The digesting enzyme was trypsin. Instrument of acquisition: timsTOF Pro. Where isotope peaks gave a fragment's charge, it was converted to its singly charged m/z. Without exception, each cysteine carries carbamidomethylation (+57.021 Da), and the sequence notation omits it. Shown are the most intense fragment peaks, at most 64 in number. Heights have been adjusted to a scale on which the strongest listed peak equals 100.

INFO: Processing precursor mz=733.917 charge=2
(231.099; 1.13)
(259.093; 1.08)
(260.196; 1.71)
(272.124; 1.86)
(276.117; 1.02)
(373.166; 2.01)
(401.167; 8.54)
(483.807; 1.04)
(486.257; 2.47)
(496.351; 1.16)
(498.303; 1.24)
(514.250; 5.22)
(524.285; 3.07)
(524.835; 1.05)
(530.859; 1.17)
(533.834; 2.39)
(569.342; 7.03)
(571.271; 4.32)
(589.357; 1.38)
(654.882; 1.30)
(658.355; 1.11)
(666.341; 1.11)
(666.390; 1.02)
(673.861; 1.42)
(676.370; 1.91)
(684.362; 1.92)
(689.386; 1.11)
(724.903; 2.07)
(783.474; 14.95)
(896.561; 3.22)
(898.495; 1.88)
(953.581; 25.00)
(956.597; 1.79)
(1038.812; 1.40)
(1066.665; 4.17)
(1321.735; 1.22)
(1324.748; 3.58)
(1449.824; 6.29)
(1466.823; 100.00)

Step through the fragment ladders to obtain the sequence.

The precursor is at m/z 733.917, its charge is 2+, and its neutral mass is 1465.819 Da.

y series from the C-terminal end, starting value H2O + H+ (19.018):
y2 260.196: +241.178 = a gap that could be K + L/I
y4 498.303: +238.107 = a gap that could be H + T
y5 569.342: +71.039 = A
y 783.474: +214.132 = a gap that could be L/I + T
y 896.561: +113.087 = L/I
y 953.581: +57.020 = G
y 1066.665: +113.084 = L/I
y 1324.748: +258.083 = perhaps E + E
Last y ion to MH+: 142.08 = perhaps A + A

b-ion ladder, read starting at the N-terminus, from a single proton (1.007):
b 272.124: +271.117 = a gap that could be D + R
b 401.167: +129.043 = E
b 514.250: +113.083 = L/I
b 571.271: +57.021 = G
b 684.362: +113.091 = L/I
b 898.495: +214.133 = a gap that could be L/I + T

The complement of y 1324.748 lies 129.04 from b 272.124: E

Reading, N- to C-terminus: <gap 142.08>EELGL<gap 214.133>A<gap 238.107><gap 241.178> (unresolved stretches are given as masses). Leu and Ile weigh the same, so both are written L.

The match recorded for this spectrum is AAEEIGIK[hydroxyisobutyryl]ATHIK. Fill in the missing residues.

- AA: calculated 142.074, observed 142.08
- K[hydroxyisobutyryl]: calculated 214.132, observed 214.133
- TH: calculated 238.107, observed 238.107
- IK: calculated 241.179, observed 241.178
Whole peptide: calculated 1465.814 Da, measured 1465.819.

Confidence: strong, 90%
Identified fragments: y2 = 260.196, y4 = 498.303, y5 = 569.342, y6 = 783.474, y7 = 896.561, y8 = 953.581, y9 = 1066.665, y9^2 = 533.834, y11 = 1324.748, b3 = 272.124, b4 = 401.167, b5 = 514.250, b6 = 571.271, b7 = 684.362, b8 = 898.495, y9-18^2 = 524.835, y10-18^2 = 589.357, y12-18^2 = 689.386, b7-18 = 666.341, a5 = 486.257, parent-18^2 = 724.903, parent = 1466.823, int EE-28 = 231.099, int EE = 259.093, int K[hydroxyisobutyryl]ATH = 524.285